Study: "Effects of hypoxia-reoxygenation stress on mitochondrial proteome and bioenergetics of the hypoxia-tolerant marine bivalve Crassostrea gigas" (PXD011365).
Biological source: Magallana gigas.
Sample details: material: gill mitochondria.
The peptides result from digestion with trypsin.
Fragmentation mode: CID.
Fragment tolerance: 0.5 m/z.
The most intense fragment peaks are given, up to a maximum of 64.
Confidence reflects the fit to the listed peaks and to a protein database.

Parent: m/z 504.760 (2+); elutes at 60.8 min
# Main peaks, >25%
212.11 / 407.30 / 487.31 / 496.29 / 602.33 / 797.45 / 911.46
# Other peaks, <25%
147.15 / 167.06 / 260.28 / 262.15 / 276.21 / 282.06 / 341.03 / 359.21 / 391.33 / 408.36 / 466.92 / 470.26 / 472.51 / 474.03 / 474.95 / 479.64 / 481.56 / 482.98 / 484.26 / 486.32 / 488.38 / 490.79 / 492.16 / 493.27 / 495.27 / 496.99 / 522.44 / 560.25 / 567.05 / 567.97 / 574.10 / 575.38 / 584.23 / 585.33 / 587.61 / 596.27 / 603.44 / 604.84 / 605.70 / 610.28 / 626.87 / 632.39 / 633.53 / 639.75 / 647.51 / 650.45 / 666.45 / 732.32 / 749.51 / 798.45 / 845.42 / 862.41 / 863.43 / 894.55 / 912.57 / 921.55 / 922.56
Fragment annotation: 797.45 [y6], 407.30 [y3], 602.33 [b5], 212.11 [b2], 487.31 [b4], 911.46 [y7], 650.45 [y5], 522.44 [y4], 798.45 [y6 isotope], 585.33 [b5-NH3], 359.21 [b3], 732.32 [b6-NH3], 845.42 [b7-NH3], 862.41 [b7], 603.44 [b5 isotope], 488.38 [b4 isotope], 894.55 [y7-NH3], 470.26 [b4-NH3], 632.39 [y5-H2O], 584.23 [b5-H2O], 260.28 [y2], 912.57 [y7 isotope], 147.15 [y1], 408.36 [y3 isotope], 749.51 [b6], 863.43 [b7 isotope]
Proposed sequence: PNFQDFLK
Certainty: high
Monoisotopic mass: 1007.5076 Da
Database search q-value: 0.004
Precursor neutral mass: 1007.505 Da